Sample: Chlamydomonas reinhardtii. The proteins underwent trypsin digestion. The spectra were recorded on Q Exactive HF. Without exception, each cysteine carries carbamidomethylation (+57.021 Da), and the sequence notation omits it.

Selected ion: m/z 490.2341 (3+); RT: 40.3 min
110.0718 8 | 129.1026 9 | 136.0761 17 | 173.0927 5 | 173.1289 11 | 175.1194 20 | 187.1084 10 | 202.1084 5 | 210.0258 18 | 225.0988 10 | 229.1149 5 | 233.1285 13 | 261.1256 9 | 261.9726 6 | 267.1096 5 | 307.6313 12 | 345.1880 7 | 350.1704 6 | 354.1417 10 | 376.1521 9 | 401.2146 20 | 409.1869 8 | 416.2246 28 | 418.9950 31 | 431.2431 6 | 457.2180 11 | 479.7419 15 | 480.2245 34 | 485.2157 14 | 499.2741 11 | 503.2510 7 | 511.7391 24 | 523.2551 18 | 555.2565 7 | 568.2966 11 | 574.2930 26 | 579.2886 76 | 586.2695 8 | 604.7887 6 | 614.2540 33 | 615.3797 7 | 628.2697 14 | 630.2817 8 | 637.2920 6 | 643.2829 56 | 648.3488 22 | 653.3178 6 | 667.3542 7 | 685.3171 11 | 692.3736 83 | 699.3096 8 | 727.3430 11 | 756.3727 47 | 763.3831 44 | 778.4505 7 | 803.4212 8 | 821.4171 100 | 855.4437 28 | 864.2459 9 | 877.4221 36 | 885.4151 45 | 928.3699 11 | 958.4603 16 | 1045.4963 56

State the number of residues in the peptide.
12 residues long.

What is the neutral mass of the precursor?
The expression (m/z − 1.00728) × 3 evaluates to 1467.680 Da.

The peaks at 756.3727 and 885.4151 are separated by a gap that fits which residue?
Peak-to-peak difference 129.0424; matches glutamate (E), residue mass 129.0426.

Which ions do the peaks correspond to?
m/z 175.1194: y1 +R
m/z 409.1869: y3 +M[Oxidation]S
m/z 480.2245: y4 +A
m/z 643.2829: y5 +Y
m/z 756.3727: y6 +L
m/z 885.4151: y7 +E
m/z 511.7391: y8^2+ +H
m/z 555.2565: y9^2+ +S
m/z 685.3171: y11^2+ +PY
m/z 345.1880: y3-CH4SO
m/z 416.2246: y4-CH4SO
m/z 579.2886: y5-CH4SO
m/z 692.3736: y6-CH4SO
m/z 821.4171: y7-CH4SO
m/z 479.7419: y8-CH4SO^2+
m/z 523.2551: y9-CH4SO^2+
m/z 628.2697: y10-NH3^2+
m/z 653.3178: y11-CH4SO^2+
m/z 354.1417: int(SHE)
m/z 485.2157: int(PYSH)
m/z 614.2540: int(PYSHE)
m/z 727.3430: int(PYSHEL)
m/z 110.0718: imm. H
m/z 136.0761: imm. Y

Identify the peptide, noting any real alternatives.
VPYSHELYAM[Oxidation]SR
Confidence: firm

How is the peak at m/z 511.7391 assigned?
The peak at m/z 511.7391 is the ion y8^2+, which here means the last 8 residues (HELYAMSR), charge 2+.

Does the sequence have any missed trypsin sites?
None.

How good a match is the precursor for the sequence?
m/z calculated: 490.2345. Resulting error: -0.8 ppm.